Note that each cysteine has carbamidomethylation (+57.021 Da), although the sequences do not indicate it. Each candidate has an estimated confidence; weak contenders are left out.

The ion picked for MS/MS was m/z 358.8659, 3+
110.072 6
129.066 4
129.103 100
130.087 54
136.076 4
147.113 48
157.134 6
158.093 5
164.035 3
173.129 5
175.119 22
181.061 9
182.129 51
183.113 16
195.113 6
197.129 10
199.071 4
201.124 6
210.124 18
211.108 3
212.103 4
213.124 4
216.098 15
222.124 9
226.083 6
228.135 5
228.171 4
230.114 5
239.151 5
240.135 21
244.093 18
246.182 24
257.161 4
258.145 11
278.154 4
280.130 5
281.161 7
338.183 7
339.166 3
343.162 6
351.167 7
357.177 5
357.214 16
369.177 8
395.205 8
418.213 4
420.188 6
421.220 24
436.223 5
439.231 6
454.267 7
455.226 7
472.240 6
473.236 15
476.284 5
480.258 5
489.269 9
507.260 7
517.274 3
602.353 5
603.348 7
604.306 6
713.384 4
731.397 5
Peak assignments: 147.113 is y1, 246.182 is y2, 489.269 is y4, 602.353 is y5, 731.397 is y6, 216.098 is b2, 473.236 is b4, 129.103 is y1-H2O, 130.087 is y1-NH3, 228.171 is y2-H2O, 357.214 is y3-H2O, 472.240 is y4-NH3, 713.384 is y6-H2O, 199.071 is b2-NH3, 455.226 is b4-H2O, 339.166 is EIN-H2O internal, 343.162 is NEV internal, 357.177 is EIN internal
Best candidate: SQKEINEVK [99%]
PTMs: none | Calculated mass: 1073.5717 Da | Share of listed intensity explained: 45% | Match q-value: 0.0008 | Taxon: Mus musculus | Order not fixed by the main ion series: S1-Q2, N6-E7

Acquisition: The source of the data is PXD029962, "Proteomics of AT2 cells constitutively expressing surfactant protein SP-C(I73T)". The sample was taken from Mus musculus. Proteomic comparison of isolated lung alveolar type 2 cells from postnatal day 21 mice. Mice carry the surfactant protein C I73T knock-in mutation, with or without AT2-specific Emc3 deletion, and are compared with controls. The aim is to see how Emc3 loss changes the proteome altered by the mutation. AT2 cells isolated, proteins extracted by MPLEx, reduced, alkylated, trypsin digested, C18 desalted; nanoLC (70 cm C18) on Q Exactive HF-X, data-dependent HCD, label-free. The peptides result from digestion with trypsin. Ion dissociation was performed by HCD.